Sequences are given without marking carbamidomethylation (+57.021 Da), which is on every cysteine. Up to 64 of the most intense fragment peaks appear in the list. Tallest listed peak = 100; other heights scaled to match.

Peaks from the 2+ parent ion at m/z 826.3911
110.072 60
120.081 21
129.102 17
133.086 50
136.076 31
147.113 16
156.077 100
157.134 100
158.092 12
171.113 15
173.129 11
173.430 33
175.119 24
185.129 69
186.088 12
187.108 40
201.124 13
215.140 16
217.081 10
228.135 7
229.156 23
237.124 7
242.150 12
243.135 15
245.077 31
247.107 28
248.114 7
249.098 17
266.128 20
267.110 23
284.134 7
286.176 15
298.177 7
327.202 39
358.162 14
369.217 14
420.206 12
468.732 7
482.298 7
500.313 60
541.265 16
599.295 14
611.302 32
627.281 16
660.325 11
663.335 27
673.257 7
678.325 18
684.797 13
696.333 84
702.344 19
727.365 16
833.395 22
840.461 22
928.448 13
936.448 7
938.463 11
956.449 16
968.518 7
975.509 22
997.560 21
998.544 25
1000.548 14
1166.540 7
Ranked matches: {"AIVDSGFEHPSEVQH": "very strong, 99%"}
Error: +2.3 ppm | Intensity explained: 40% | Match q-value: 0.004 | Termini: one end was not made by the enzyme | Residues the ladder does not order: A1-I2, S5-E8, P10-V13
Fragment assignments:
110.072 60 immonium H
120.081 21 immonium F
129.102 17 ?
133.086 50 ?
136.076 31 ?
147.113 16 ?
156.077 100 y1
157.134 100 a2
158.092 12 ?
171.113 15 ?
173.129 11 ?
173.430 33 ?
175.119 24 ?
185.129 69 b2
186.088 12 ?
187.108 40 ?
201.124 13 ?
215.140 16 ?
217.081 10 ?
228.135 7 ?
229.156 23 ?
237.124 7 ?
242.150 12 ?
243.135 15 ?
245.077 31 ?
247.107 28 ?
248.114 7 ?
249.098 17 ?
266.128 20 y2-H2O
267.110 23 y2-NH3
284.134 7 y2
286.176 15 ?
298.177 7 ?
327.202 39 ?
358.162 14 ?
369.217 14 ?
420.206 12 ?
468.732 7 ?
482.298 7 ?
500.313 60 ?
541.265 16 internal PSEVQ
599.295 14 ?
611.302 32 ?
627.281 16 y11^2
660.325 11 ?
663.335 27 ?
673.257 7 ?
678.325 18 y6-H2O
684.797 13 y12^2
696.333 84 y6
702.344 19 ?
727.365 16 ?
833.395 22 y7
840.461 22 ?
928.448 13 a9
936.448 7 ?
938.463 11 ?
956.449 16 b9
968.518 7 ?
975.509 22 ?
997.560 21 ?
998.544 25 ?
1000.548 14 ?
1166.540 7 ?

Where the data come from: The material is from Arabidopsis thaliana. RNA polymerase V was affinity purified from an Arabidopsis thaliana T87 cell line stably expressing FLAG-tagged NRPE1 and analysed by LC-MS/MS to confirm its subunit composition, supporting a cryo-EM structure of the Pol V elongation complex bound to KTF1. A single run was acquired. The sample: strain: T87 cell line; material: cultured cells; genotype: stably expressing 3xFLAG-10xHis-NRPE1 and GFP; extract: anti-FLAG affinity purified Pol V complex; medium: JPL3 medium. enzyme=trypsin. The instrument was Q Exactive, and the fragmentation method was HCD.